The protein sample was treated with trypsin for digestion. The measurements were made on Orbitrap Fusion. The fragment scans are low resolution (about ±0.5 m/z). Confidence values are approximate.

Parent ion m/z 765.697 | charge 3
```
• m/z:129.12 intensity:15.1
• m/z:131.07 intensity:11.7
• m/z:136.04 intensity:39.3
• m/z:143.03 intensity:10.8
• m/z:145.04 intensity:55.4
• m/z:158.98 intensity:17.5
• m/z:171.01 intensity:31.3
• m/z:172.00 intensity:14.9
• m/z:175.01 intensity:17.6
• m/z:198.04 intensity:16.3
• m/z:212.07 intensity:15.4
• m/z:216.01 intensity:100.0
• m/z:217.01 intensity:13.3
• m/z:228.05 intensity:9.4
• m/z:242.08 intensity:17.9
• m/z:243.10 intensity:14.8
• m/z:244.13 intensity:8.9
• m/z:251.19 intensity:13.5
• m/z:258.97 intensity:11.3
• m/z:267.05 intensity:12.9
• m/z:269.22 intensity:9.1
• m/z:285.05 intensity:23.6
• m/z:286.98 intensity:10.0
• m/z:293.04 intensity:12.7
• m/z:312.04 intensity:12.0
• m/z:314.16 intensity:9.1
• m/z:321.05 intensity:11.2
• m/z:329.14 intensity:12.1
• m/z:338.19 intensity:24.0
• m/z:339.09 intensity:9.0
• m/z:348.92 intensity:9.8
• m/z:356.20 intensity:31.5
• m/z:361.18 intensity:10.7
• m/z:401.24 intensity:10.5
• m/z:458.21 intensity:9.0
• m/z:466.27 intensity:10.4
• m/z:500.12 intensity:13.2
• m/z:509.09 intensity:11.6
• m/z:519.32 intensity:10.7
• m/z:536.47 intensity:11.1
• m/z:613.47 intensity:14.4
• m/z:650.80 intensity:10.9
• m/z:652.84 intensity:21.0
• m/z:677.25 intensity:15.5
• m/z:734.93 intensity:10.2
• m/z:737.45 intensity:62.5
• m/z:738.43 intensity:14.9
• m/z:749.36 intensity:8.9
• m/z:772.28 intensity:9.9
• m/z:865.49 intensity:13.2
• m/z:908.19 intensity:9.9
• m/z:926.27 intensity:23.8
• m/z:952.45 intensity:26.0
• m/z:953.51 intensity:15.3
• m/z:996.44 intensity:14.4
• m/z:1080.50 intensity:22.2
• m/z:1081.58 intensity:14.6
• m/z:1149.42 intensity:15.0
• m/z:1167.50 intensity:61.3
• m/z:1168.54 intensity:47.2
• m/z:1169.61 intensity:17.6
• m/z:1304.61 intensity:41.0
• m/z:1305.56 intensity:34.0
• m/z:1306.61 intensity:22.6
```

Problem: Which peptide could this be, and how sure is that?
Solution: {"SGAASAGGGVYLHSQSQPSSQYR": "99%"}

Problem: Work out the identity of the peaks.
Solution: imm(Y) (136.04); b2 (145.04); y1 (175.01); b3-H2O (198.04); b3 (216.01); b4-H2O (269.22); b4 (286.98); y2 (338.19); b5-H2O (356.20); y3 (466.27); y11²⁺ (652.84); y6 (737.45); y6 M+1 (738.43); y7 (865.49); y17²⁺ (926.27); y8 (952.45); y8 M+1 (953.51); y9 (1080.50); y9 M+1 (1081.58); y10 (1167.50); y10 M+1 (1168.54); y11 (1304.61); y11 M+1 (1305.56)